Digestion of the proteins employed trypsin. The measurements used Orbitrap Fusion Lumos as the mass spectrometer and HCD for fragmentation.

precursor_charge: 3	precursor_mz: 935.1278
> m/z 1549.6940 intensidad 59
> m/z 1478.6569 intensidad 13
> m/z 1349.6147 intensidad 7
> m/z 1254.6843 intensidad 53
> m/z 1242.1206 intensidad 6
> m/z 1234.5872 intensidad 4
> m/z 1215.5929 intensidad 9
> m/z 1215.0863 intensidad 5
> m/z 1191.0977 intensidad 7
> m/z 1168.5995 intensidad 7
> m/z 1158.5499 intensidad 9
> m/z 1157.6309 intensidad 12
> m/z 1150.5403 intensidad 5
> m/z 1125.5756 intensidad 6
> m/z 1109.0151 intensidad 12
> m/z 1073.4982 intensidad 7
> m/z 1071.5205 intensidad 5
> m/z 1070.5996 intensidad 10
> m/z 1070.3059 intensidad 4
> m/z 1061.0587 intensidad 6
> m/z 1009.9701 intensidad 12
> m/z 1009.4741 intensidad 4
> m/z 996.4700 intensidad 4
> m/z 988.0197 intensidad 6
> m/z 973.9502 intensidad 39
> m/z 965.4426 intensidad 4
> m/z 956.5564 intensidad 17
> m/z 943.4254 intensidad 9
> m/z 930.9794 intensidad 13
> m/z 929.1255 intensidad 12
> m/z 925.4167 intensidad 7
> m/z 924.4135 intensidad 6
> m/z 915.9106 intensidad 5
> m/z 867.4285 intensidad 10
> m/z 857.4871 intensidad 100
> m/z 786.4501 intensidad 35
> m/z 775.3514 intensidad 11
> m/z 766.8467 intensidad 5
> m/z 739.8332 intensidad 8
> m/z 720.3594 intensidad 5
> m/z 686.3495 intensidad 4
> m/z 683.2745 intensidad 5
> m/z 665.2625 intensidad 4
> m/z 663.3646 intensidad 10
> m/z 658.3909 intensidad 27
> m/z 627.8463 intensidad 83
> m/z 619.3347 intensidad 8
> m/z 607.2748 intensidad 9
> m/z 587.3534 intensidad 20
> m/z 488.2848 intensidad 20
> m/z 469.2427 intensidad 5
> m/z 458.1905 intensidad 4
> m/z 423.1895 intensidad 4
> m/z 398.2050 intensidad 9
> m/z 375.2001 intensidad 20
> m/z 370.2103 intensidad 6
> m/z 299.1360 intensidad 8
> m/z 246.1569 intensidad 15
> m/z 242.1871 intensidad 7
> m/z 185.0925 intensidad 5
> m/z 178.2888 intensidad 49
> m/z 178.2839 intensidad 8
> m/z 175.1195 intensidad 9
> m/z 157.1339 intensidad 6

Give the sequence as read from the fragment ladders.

The precursor at m/z 935.1278, charge 3+, has a neutral mass of 2802.362 Da.

Here is the y series, read from the C-terminus and starting from water plus a proton (19.018):
y1 175.1195: +156.1017 = R
y2 246.1569: +71.0374 = A
y3 375.2001: +129.0432 = E
y4 488.2848: +113.0847 = L/I
y5 587.3534: +99.0686 = V
y6 658.3909: +71.0375 = A
y7 786.4501: +128.0592 = Q
y8 857.4871: +71.0370 = A
y9 956.5564: +99.0693 = V
y10 1070.5996: +114.0432 = N
y11 1157.6309: +87.0313 = S
y12 1254.6843: +97.0534 = P
Subtracting the last y ion from MH+: 1548.68 = a stretch that the mass alone does not identify

b series, read from the N-terminus, starting from a proton (1.007):
b(n) 423.1895: +422.1822 = a stretch that the mass alone does not identify
b(n) 683.2745: +260.0850 = a gap that may be E + M (this step gives no order)
b(n) 943.4254: +260.1509 = a gap that may be F + L/I (this step gives no order)
b(n) 1071.5205: +128.0951 = K
b(n) 1234.5872: +163.0667 = Y
b(n) 1349.6147: +115.0275 = D
b(n) 1478.6569: +129.0422 = E
b(n) 1549.6940: +71.0371 = A

Combined: [422.1822][260.0850][260.1509]KYDEAPSNVAQAVLEAR. These steps give only the mass of each gap. Leu and Ile weigh the same, so both are written L.

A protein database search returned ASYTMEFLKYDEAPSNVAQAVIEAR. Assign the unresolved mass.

The gap of 422.1822 is ASYT, calculated 422.180.
The gap of 260.0850 is ME, calculated 260.083.
The gap of 260.1509 is FL, calculated 260.152.
Its calculated mass is 2802.353 Da, and the precursor gives 2802.362.

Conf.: almost certain, 99%
Ions assigned:
- 175.1195: y1
- 185.0925: int PS
- 242.1871: int LK
- 246.1569: y2
- 299.1360: int PSN
- 370.2103: int VAQA
- 375.2001: y3
- 398.2050: int PSNV
- 423.1895: b4
- 469.2427: int PSNVA
- 488.2848: y4
- 587.3534: y5
- 619.3347: y12-NH3^2
- 627.8463: y12^2
- 658.3909: y6
- 663.3646: y13^2
- 665.2625: b6-H2O
- 683.2745: b6
- 739.8332: b12^2
- 775.3514: b13^2
- 786.4501: y7
- 857.4871: y8
- 924.4135: b16^2
- 925.4167: b8-H2O
- 929.1255: parent-H2O^3
- 930.9794: y17^2
- 943.4254: b8
- 956.5564: y9
- 965.4426: b17-NH3^2
- 973.9502: b17^2
- 1009.4741: b18^2
- 1061.0587: y19^2
- 1070.5996: y10
- 1071.5205: b9
- 1073.4982: b19^2
- 1109.0151: b20^2
- 1125.5756: y20^2
- 1157.6309: y11
- 1158.5499: b21^2
- 1191.0977: y21^2
- 1215.0863: b22^2
- 1215.5929: b22^2 M+1
- 1234.5872: b10
- 1254.6843: y12
- 1349.6147: b11
- 1478.6569: b12
- 1549.6940: b13